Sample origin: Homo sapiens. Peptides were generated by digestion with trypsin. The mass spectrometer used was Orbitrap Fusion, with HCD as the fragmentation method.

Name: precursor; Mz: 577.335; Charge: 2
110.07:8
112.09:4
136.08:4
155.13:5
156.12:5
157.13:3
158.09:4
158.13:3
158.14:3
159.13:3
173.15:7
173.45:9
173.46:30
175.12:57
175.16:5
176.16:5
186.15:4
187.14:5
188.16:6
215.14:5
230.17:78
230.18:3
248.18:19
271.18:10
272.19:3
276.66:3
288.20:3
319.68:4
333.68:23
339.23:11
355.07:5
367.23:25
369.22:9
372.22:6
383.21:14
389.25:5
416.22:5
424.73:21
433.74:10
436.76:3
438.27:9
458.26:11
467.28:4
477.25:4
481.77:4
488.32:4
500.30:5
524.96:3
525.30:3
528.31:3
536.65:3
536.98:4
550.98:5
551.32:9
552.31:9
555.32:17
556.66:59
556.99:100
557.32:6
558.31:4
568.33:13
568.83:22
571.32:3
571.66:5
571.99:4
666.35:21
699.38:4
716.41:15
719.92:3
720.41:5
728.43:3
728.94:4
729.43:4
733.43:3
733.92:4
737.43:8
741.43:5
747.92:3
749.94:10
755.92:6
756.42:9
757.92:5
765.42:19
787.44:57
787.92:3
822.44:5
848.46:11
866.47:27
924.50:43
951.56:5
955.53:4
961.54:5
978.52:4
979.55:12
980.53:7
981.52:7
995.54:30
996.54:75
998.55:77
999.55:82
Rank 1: (+229.16)-HANNVTIR
Confidence: 99%
Mods: a TMT 6/10/11-plex tag on the N-terminus
Bonds covered: 7 of 7
Protein match: Coiled-coil domain-containing protein 146 (CCDC146, Q8IYE0)
Residues whose order the peaks leave open: none
What each peak is:
- 110.07: H immonium
- 112.09: R-NH3 immonium
- 158.09: y1-NH3
- 175.12: y1
- 230.17: cleaved tag
- 271.18: y2-NH3
- 288.20: y2
- 333.68: b4++
- 339.23: a1
- 367.23: b1
- 372.22: y3-NH3
- 383.21: b5++
- 389.25: y3
- 424.73: b6-H2O++
- 433.74: b6++
- 438.27: b2
- 488.32: y4
- 552.31: b3
- 568.33: parent-H2O++
- 666.35: b4
- 699.38: y6-NH3
- 716.41: y6
- 737.43: a5
- 765.42: b5
- 787.44: y7
- 848.46: b6-H2O
- 866.47: b6
- 951.56: a7
- 961.54: b7-H2O
- 979.55: b7